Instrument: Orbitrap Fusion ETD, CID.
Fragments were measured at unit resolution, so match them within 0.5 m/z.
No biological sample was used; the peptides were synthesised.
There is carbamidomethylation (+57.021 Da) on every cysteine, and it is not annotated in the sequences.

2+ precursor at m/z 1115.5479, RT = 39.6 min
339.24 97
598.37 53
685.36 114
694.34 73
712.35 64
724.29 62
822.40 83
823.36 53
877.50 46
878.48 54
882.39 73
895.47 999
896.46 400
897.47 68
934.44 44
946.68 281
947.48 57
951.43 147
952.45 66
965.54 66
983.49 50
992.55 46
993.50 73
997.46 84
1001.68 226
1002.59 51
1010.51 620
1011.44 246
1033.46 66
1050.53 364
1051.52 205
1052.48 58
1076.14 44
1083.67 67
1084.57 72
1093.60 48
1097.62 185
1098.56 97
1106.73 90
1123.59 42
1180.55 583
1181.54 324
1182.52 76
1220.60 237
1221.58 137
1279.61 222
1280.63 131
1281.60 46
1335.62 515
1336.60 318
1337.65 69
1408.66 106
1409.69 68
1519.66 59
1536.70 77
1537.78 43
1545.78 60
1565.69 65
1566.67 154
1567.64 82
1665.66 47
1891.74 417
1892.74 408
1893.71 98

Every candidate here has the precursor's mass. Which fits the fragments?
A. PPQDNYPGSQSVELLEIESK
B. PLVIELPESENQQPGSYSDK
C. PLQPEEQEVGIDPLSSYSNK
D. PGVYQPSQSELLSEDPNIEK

PLQPEEQEVGIDPLSSYSNK, listed as C. Matched b and y ions stand at 2 for A, 4 for B, 21 for C and 0 for D.

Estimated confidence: 0.99
Identified fragments: 339.24 -> b3 | 598.37 -> y5 | 685.36 -> y6 | 694.34 -> b6 | 822.40 -> b7 | 823.36 -> b7+i | 877.50 -> y8-H2O | 878.48 -> y8-NH3 | 895.47 -> y8 | 896.46 -> y8+i | 934.44 -> b8-NH3 | 946.68 -> y17²⁺ | 951.43 -> b8 | 952.45 -> b8+i | 992.55 -> y9-H2O | 993.50 -> y9-NH3 | 1001.68 -> y18-H2O²⁺ | 1010.51 -> y9 | 1011.44 -> y9+i | 1033.46 -> b9-NH3 | 1050.53 -> b9 | 1051.52 -> b9+i | 1106.73 -> parent-H2O²⁺ | 1123.59 -> y10 | 1180.55 -> y11 | 1181.54 -> y11+i | 1220.60 -> b11 | 1221.58 -> b11+i | 1279.61 -> y12 | 1280.63 -> y12+i | 1335.62 -> b12 | 1336.60 -> b12+i | 1408.66 -> y13 | 1409.69 -> y13+i | 1519.66 -> y14-NH3 | 1536.70 -> y14 | 1537.78 -> y14+i | 1545.78 -> b14 | 1665.66 -> y15 | 1891.74 -> y17 | 1892.74 -> y17+i